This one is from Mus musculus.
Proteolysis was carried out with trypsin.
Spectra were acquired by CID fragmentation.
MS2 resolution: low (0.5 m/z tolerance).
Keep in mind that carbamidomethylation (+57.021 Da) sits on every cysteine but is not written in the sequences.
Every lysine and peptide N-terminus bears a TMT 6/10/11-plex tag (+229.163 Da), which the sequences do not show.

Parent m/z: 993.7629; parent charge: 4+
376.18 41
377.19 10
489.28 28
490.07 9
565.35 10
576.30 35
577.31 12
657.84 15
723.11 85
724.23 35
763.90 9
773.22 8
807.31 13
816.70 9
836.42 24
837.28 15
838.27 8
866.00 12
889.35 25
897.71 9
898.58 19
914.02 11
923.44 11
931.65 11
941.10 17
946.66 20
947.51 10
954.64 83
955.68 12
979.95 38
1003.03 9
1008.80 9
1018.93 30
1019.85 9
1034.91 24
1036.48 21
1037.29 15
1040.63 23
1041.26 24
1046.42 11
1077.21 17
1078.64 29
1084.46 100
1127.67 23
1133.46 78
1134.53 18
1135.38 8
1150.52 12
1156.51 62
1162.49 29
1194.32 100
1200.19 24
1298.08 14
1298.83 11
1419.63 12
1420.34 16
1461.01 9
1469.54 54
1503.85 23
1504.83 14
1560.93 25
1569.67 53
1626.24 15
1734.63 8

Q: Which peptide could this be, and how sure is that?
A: KLS[Phospho]DFGQETSYIEDNSNQNGAVSLIFSLK
Conf.: strong, 90%
Competing matches: KLSDFGQETS[Phospho]YIEDNSNQNGAVSLIFSLK [very weak, 5%]

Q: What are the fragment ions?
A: 1084.46 b15-H3PO4++, 954.64 b12++, 1133.46 b15++, 376.18 y1, 576.30 y3, 1018.93 b13++, 489.28 y2, 836.42 y5, 1036.48 y7, 837.28 y5 isotope, 657.84 b7++, 1037.29 y7 isotope, 1298.08 b18++, 577.31 y3 isotope, 1419.63 b22-H3PO4++ or b21++, 377.19 y1 isotope, 565.35 b5++

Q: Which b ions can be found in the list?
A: b5, b7, b12, b13, b15 and b18.

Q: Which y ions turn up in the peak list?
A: y1, y2, y3, y5 and y7.